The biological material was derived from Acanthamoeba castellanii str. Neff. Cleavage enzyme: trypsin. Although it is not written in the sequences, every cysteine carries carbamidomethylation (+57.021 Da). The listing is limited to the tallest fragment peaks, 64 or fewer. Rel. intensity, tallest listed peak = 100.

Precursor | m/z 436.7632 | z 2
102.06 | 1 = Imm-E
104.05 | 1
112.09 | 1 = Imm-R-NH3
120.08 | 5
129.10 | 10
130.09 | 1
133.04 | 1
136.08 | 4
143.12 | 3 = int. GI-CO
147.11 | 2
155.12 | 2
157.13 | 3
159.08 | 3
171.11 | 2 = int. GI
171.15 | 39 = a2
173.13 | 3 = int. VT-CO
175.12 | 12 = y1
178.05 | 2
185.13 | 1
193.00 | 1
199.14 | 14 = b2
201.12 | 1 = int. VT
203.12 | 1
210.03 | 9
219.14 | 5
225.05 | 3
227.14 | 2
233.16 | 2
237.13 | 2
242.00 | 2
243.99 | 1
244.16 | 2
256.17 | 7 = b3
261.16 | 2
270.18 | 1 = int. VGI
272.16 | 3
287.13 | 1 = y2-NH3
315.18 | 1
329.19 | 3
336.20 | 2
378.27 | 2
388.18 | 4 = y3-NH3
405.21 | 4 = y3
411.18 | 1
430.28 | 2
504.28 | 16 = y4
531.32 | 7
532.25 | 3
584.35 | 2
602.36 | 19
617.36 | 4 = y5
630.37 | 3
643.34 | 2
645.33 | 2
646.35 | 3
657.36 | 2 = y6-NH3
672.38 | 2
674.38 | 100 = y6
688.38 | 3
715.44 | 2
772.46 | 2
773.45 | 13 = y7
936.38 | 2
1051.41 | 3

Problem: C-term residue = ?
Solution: Arginine [R].

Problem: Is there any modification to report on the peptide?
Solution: Negative.

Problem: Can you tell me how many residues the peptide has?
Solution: Residues: 8.

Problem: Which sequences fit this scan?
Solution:
#1 VVGIVTER, probability 99%

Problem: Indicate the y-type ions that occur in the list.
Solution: y1, y3, y4, y5, y6 and y7.